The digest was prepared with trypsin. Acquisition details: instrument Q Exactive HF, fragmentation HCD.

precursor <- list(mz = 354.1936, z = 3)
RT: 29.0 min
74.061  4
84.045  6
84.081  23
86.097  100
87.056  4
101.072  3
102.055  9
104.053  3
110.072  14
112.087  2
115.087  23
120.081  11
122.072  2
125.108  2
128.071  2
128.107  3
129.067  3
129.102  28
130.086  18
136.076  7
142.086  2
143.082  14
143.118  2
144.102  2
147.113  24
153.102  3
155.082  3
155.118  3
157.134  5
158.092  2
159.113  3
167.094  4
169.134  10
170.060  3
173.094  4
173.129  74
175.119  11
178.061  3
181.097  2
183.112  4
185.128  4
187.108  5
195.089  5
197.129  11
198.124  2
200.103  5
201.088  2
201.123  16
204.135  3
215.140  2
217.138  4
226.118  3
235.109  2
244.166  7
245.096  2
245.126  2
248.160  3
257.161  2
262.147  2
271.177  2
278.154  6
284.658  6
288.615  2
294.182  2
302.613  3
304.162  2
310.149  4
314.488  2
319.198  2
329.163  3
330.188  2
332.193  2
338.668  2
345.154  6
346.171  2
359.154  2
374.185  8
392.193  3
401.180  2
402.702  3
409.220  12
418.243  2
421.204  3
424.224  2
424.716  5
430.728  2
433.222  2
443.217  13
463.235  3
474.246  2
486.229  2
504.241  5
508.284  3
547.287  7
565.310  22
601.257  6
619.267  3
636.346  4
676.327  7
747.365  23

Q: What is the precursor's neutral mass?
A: Applying (m/z − 1.00728) × 3 yields 1059.559 Da.

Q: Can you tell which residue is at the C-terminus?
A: The residue is lysine (K).

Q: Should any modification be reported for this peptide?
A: No modifications to list.

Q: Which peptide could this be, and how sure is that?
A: LSIAEERDK [high, 99%]

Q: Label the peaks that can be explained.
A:
y1++ 74.061
Imm-E-H2O 84.045
Imm-K-NH3 84.081
Imm-L/I 86.097
Imm-E 102.055
Imm-R-NH3 112.087
y1-H2O 129.102
y1-NH3 130.086
y1 147.113
internal IA-CO 157.134
internal AE-CO 173.094
a2 173.129
b2-H2O 183.112
internal IA 185.128
internal AE 201.088
b2 201.123
y5++ 338.668
y6++ 374.185
internal ERD 401.180
y3 418.243
y7++ 430.728
internal IAEE 443.217
y8++ 474.246
internal AEER 486.229
y4 547.287
y5 676.327
y6 747.365